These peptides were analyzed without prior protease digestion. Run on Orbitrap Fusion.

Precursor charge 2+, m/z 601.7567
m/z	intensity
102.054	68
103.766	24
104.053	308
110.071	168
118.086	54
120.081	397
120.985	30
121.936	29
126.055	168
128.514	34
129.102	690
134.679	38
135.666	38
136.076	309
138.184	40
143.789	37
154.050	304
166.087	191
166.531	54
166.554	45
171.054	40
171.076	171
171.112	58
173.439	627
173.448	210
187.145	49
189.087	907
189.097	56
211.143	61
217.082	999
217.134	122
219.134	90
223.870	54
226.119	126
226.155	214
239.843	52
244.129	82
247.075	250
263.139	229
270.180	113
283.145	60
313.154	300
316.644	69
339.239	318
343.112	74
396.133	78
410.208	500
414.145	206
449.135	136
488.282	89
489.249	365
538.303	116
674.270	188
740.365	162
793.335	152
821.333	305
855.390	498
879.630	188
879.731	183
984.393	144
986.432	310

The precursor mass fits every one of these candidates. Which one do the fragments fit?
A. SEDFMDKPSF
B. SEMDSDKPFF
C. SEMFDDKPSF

It's B: SEMDSDKPFF.

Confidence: very strong
Ion assignments: 102.054: Imm-E | 104.053: Imm-M | 120.081: Imm-F | 166.087: y1 | 189.087: a2 | 217.082: b2 | 313.154: y2 | 410.208: y3 | 449.135: int. MDSD | 538.303: y4 | 740.365: y6 | 855.390: y7 | 986.432: y8